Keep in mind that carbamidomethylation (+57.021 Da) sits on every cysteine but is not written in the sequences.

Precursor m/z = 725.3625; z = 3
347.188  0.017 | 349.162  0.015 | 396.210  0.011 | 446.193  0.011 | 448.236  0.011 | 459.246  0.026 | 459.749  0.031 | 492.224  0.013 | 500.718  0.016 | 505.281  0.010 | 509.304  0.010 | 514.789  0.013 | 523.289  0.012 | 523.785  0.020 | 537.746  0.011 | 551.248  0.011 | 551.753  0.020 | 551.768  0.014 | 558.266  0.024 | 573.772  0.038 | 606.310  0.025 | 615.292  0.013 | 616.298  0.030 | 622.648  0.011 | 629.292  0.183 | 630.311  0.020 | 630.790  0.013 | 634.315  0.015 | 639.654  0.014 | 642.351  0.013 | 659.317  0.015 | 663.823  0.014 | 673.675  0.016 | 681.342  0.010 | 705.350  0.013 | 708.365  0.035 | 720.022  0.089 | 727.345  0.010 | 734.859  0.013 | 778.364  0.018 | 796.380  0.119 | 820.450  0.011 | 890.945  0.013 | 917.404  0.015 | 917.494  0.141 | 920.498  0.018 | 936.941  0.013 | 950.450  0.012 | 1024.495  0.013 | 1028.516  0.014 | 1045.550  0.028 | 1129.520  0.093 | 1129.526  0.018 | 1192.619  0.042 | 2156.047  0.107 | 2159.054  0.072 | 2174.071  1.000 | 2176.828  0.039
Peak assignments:
347.188  y3 +AEK
448.236  y4 +T
606.310  y6 +GT
820.450  y8 +LT
917.494  y9 +P
459.246  y9^2
1045.550  y10 +Q
523.289  y10^2
1192.619  y11 +F
558.266  b5
659.317  b6 +T
796.380  b7 +H
1129.520  b9 +WF
629.292  b10^2 +Q
1028.516  y10-17
681.342  y12-17^2
950.450  y16-17^2
778.364  b7-18
2174.071  parent
Candidates, best first:
1. GVTHYTHWFQPLTGTTAEK | confident
Error: +2.9 ppm; Matched intensity: 67%; Bonds covered: 10 of 18; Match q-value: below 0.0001

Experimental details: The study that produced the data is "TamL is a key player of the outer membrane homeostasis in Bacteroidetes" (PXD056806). Species of origin: Flavobacterium johnsoniae. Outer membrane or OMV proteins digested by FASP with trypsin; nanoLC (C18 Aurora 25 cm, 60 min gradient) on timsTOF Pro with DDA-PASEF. Sample details: medium: CYE medium. Enzyme: trypsin. The peptides were measured on timsTOF Pro.